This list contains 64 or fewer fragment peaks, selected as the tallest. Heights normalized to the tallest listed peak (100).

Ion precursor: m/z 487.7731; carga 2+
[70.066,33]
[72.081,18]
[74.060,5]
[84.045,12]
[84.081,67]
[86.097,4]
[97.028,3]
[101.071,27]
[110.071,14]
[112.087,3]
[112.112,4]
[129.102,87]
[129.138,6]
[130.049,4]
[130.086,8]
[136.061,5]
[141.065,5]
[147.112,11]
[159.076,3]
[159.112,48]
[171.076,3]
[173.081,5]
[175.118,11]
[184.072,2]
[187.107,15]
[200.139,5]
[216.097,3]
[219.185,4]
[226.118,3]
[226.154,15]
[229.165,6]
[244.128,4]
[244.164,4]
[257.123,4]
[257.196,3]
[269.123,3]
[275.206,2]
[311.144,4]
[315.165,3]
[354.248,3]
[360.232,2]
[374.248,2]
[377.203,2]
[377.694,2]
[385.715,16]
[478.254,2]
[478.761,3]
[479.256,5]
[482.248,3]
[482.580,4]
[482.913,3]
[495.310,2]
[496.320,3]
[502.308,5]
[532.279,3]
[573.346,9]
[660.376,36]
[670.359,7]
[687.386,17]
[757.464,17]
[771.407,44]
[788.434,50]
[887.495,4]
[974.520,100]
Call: SVQSAQRAK
Chance of being right: 99%
Mods: none; Molecular formula: C39H71N15O14; Explained intensity: 59%; Cleavages seen: 7 of 8; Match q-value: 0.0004
Annotation: 129.102 -> y1-H2O, 84.081 -> Imm-K-NH3, 788.434 -> y7, 159.112 -> a2, 771.407 -> y7-NH3, 660.376 -> y6, 101.071 -> Imm-Q, 72.081 -> Imm-V, 385.715 -> y7-H2O^2, 187.107 -> b2, 84.045 -> Imm-Q-NH3, 147.112 -> y1, 573.346 -> y5, 130.086 -> y1-NH3, 479.256 -> prec-NH3^2, 200.139 -> y2-H2O, 502.308 -> y4, 887.495 -> y8, 112.087 -> Imm-R-NH3, 315.165 -> b3, 478.761 -> prec-H2O^2, 374.248 -> y3

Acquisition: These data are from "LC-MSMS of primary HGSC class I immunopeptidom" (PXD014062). Organism(s): Homo sapiens. Conditions of this sample: material: ovarian tumor tissue; clinical group: high-grade serous ovarian carcinoma; extract: MHC class I immunoprecipitated peptides (W6/32). Measurement was carried out with no protease digestion. Spectra were acquired on Q Exactive HF.